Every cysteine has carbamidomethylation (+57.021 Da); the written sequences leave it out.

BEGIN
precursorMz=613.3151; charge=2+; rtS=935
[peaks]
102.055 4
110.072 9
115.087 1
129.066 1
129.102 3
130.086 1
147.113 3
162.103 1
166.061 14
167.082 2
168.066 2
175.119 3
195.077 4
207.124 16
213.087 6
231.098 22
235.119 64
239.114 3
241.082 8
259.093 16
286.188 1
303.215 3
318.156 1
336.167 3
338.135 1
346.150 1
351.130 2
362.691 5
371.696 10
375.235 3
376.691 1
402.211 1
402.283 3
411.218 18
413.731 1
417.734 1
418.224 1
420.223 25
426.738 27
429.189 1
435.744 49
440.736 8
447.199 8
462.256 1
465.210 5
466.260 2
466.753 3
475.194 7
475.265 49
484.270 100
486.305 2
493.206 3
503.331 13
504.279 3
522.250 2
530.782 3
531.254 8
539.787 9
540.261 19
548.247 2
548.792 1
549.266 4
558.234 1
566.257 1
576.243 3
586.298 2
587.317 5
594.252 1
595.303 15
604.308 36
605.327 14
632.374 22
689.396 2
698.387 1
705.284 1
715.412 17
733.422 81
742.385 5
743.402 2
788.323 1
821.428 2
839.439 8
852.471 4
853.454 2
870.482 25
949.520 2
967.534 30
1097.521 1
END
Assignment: EEPHTETVRK 99%
Molecular formula: C51H84N16O19; Monoisotopic mass: 1224.6099 Da; Backbone bonds with an ion: 9 of 9; Source protein: Alpha-2-macroglobulin (A2M, P01023); Protein's organism: Homo sapiens; Order not fixed by the main ion series: none
Annotated peaks: 102.055 a1, 110.072 Imm-H, 129.102 y1-H2O, 130.086 y1-NH3, 147.113 y1, 207.124 internal-PH-CO, 231.098 a2, 235.119 internal-PH, 239.114 internal-HT, 241.082 b2-H2O, 259.093 b2, 286.188 y2-NH3, 303.215 y2, 318.156 internal-PHT-H2O, 336.167 internal-PHT, 338.135 b3-H2O, 402.283 y3, 426.738 y7-H2O^2+, 435.744 y7^2+, 465.210 a4, 475.194 b4-H2O, 475.265 y8-H2O^2+, 484.270 y8^2+, 486.305 y4-NH3, 493.206 b4, 503.331 y4, 531.254 b9-H2O^2+, 539.787 y9-H2O^2+, 540.261 b9^2+, 548.792 y9^2+, 566.257 a5, 576.243 b5-H2O, 594.252 b5, 604.308 parent-H2O^2+, 632.374 y5, 705.284 b6-H2O, 715.412 y6-H2O, 733.422 y6, 852.471 y7-H2O, 853.454 y7-NH3, 870.482 y7, 949.520 y8-H2O, 967.534 y8

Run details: Source organism: Homo sapiens. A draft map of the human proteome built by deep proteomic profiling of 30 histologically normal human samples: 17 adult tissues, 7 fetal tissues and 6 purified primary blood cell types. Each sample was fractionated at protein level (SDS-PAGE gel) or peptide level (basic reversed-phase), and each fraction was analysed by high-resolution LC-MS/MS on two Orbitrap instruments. Recorded for this sample: clinical group: histologically normal; time: adult; material: kidney; extract: basic reversed-phase peptide fractionation; method: basic reversed-phase fractionation, LTQ Orbitrap Velos; fraction: 16. For these spectra the fragmentation method was HCD.